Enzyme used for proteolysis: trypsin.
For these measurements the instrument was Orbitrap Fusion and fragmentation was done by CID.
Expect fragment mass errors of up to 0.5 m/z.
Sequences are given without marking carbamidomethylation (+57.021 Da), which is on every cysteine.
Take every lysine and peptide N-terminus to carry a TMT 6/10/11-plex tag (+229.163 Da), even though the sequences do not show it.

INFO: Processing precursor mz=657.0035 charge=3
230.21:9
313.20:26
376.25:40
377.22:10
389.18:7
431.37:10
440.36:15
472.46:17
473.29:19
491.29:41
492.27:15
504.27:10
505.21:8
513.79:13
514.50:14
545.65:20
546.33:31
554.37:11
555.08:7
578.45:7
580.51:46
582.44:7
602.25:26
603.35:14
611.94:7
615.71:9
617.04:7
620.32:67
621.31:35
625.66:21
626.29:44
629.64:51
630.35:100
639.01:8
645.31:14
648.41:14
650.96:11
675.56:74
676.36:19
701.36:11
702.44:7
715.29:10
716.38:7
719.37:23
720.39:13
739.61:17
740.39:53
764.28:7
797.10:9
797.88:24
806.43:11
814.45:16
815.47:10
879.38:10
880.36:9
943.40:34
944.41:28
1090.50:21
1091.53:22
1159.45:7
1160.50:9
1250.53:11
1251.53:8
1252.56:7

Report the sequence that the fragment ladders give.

A precursor at m/z 657.0035 with charge 3+ means a neutral mass of 1967.989 Da.

y series, reading in from the C-terminus, initial value water plus a proton (19.018):
y1 376.25: +357.23 = K(+229.16)
y2 491.29: +115.04 = D
y3 620.32: +129.03 = E
y4 719.37: +99.05 = V
y5 879.38: +160.01 = C(+57.02)
Spacing between the final y ion and MH+: 1089.62 = a stretch that the mass alone does not identify

b series, read from the N-terminus, beginning at a proton (1.007):
b? 715.29: +714.28 = possibly K(+229.16) + Q, after taking off the terminal +229.16
b? 814.45: +99.16 = V
b? 943.40: +128.95 = E
b? 1090.50: +147.10 = F
b? 1250.53: +160.03 = C(+57.02)

So far the sequence reads <714.28>VEFCVEDK, with masses in place of the unread parts.

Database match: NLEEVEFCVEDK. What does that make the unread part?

714.28: [+229.1629]-NLEE, 714.375 by calculation
Its calculated mass is 1967.992 Da, and the precursor gives 1967.989.

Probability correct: 0.99
Matched peaks:
- 376.25: y1
- 491.29: y2
- 620.32: y3
- 719.37: y4
- 879.38: y5
- 513.79: y6++
- 578.45: y7++
- 715.29: b4
- 814.45: b5
- 943.40: b6
- 472.46: b6++
- 1090.50: b7
- 545.65: b7++
- 1250.53: b8
- 626.29: b8++
- 675.56: b9++
- 473.29: y2-H2O
- 701.36: y4-H2O
- 617.04: b8-H2O++
- 650.96: parent-H2O+++
- 377.22: y1 M+1
- 492.27: y2 M+1
- 621.31: y3 M+1
- 720.39: y4 M+1
- 815.47: b5 M+1
- 1251.53: b8 M+1